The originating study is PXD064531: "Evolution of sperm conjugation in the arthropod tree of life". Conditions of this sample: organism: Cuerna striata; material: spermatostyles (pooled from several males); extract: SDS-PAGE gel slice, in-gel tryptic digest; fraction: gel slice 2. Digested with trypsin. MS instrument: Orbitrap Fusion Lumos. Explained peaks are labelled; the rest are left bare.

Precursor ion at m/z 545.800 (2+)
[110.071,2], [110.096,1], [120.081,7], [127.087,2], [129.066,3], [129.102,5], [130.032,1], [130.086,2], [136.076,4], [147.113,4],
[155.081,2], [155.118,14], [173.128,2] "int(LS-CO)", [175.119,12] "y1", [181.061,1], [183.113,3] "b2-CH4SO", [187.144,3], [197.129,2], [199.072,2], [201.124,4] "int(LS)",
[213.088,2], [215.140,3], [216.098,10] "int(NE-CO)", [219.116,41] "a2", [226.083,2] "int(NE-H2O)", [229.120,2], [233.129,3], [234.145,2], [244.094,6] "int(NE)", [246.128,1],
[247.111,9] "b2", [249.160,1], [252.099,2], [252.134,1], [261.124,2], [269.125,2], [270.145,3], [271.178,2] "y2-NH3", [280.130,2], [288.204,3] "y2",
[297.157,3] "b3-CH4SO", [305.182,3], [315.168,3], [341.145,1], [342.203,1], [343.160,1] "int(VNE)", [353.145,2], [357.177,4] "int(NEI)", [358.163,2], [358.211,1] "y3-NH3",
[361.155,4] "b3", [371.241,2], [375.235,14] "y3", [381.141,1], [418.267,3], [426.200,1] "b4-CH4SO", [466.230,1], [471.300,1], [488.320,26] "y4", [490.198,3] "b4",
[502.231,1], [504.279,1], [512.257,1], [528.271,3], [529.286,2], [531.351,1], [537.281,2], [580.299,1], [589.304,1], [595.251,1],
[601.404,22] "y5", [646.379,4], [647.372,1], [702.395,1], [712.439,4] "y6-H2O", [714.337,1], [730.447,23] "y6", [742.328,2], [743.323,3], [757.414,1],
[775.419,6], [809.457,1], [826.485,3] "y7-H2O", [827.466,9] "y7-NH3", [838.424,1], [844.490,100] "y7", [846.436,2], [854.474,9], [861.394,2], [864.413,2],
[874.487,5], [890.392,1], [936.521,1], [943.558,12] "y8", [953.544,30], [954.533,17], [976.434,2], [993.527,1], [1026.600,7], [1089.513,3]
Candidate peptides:
- M[Oxidation]VNEILSLR (99%)
Formula: C46H83N13O15S; Monoisotopic mass: 1089.5852 Da; Explained intensity: 59%; Backbone bonds with an ion: 8 of 8; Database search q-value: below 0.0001; Order not fixed by the main ion series: none